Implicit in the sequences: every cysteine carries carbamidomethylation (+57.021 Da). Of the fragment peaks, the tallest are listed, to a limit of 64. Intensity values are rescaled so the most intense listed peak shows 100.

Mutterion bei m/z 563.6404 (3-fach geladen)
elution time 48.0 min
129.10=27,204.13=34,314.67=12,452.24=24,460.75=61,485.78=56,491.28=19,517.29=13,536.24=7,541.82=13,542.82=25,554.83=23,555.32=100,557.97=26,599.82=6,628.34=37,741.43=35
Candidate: YRTDKNGIIHTSVGK
P(correct): 90%
Formula: C73H121N23O23
Calculated mass: 1687.9006 Da
Error: -0.7 ppm
Bond coverage: 5 of 14
Species: Pseudomonas putida
Neutral mass: 1687.899 Da
Order taken from the database: Y1-D4, K5-I8, T11-V13, G14-K15
Ions assigned: 129.10 -> y1-H2O, 204.13 -> y2, 314.67 -> y6++, 491.28 -> y5, 536.24 -> b4, 557.97 -> precursor-NH3+++, 599.82 -> b10++, 628.34 -> y6, 741.43 -> y7

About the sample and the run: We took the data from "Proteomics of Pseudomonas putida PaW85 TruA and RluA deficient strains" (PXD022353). The sample was taken from Pseudomonas putida KT2440. The sample: strain: PaW85 (KT2440 isogenic); material: whole cells; genotype: truA deletion; medium: M9 glucose + casamino acids; time: mid-log phase. Peptides were generated by digestion with trypsin. Instrument for these spectra: LTQ Orbitrap XL.